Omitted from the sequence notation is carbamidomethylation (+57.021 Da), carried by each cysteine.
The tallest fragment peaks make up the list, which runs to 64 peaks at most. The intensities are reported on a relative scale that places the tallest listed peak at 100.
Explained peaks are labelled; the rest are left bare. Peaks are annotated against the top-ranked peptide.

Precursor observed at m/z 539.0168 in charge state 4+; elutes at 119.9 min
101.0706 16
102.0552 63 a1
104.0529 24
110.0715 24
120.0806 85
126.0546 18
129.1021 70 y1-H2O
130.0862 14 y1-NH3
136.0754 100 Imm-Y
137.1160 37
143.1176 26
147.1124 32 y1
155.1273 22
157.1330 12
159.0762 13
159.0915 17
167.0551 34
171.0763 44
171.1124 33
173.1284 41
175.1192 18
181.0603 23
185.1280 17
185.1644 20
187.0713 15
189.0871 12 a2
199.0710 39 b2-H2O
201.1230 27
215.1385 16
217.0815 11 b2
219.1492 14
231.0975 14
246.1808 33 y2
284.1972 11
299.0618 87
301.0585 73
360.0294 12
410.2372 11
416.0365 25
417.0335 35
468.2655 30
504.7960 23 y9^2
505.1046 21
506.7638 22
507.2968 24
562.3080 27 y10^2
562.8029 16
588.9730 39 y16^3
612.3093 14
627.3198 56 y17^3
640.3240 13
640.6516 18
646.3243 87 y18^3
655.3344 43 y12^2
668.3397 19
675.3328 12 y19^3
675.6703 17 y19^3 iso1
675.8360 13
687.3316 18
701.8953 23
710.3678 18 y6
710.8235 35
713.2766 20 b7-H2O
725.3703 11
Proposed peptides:
- ESGN(+0.98)GRELGEDGLKAYTEVK (98%)
Elemental formula: C90H145N25O36
Calculated monoisotopic mass: 2152.0284 Da
Error: +4.5 ppm
Share of listed intensity explained: 39%
Protein: Aldehyde dehydrogenase X, mitochondrial (ALDH1B1, P30837)
Position in protein: 487-506
Organism: Homo sapiens
Order not shown by the fragments: G5-L8, G9-E10, G12-K14, A15-E18

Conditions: Derived from Homo sapiens. Sample conditions: material: prostate tissue (FFPE radical prostatectomy); extract: whole cell protein extract, SAX fractionated; method: Super-SILAC spike-in reference, Q Exactive. The digestion used trypsin. Which fragmentation method? HCD.